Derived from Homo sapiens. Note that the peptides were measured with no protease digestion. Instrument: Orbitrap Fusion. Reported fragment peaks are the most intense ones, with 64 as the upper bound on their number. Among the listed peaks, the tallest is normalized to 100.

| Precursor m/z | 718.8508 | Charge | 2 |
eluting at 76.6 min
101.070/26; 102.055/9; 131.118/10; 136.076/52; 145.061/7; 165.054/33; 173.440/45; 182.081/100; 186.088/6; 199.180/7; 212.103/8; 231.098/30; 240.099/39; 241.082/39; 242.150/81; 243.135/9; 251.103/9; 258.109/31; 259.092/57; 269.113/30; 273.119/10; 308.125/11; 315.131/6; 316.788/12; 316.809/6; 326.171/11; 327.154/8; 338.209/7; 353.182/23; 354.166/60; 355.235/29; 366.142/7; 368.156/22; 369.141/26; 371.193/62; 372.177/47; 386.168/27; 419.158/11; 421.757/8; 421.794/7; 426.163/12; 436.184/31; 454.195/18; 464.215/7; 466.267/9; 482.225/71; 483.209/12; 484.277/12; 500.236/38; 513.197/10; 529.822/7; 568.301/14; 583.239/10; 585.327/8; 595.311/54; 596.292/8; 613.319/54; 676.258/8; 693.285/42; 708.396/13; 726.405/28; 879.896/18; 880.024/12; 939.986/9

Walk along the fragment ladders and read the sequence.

Precursor m/z = 718.8508, charge = 2+, neutral mass = 1435.687 Da.

y ladder, starting at 19.018 for water plus a proton, read from the C-terminus:
y1 182.081: +163.063 = Y
y2 269.113: +87.032 = S
y4 454.195: +185.082 = tentatively A + N, or G + Q, order unknown
y5 583.239: +129.044 = E
From the last y ion up to MH+: 853.46 = residues not identified by this step

b series, reading in from the N-terminus, initial value a proton (1.007):
b2 259.092: +258.085 = maybe E + E
b3 372.177: +113.085 = L/I
b4 500.236: +128.059 = Q
b5 613.319: +113.083 = L/I
b6 726.405: +113.086 = L/I

Joining the ladders at b 726.405 and y 583.239: 128.06 = Q

Reading, N- to C-terminus: (258.085 Da)LQLLQE(185.082 Da)SY (unresolved stretches are given as masses). Any L could be I.

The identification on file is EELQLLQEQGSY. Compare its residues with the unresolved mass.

EE accounts for the 258.085 gap (calc. 258.085).
QG accounts for the 185.082 gap (calc. 185.080).
The peptide's calculated mass is 1435.683 Da.

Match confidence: 0.99
Labelled peaks: {"101.070": "immonium Q", "102.055": "a1", "136.076": "immonium Y", "145.061": "int. GS", "182.081": "y1", "186.088": "int. QG", "231.098": "a2", "240.099": "int. QE-H2O", "241.082": "b2-H2O", "242.150": "int. LQ", "243.135": "int. EL", "251.103": "y2-H2O", "258.109": "int. QE", "259.092": "b2", "269.113": "y2", "273.119": "int. QGS", "308.125": "y3-H2O", "315.131": "int. EQG", "353.182": "int. ELQ-H2O", "354.166": "b3-H2O", "355.235": "int. LQL", "368.156": "int. QEQ-H2O", "371.193": "int. ELQ", "372.177": "b3", "386.168": "int. QEQ", "436.184": "y4-H2O", "454.195": "y4", "482.225": "b4-H2O", "483.209": "b4-NH3", "484.277": "int. ELQL", "500.236": "b4", "583.239": "y5", "585.327": "a5", "595.311": "b5-H2O", "596.292": "b5-NH3", "613.319": "b5", "693.285": "y6-H2O", "708.396": "b6-H2O", "726.405": "b6"}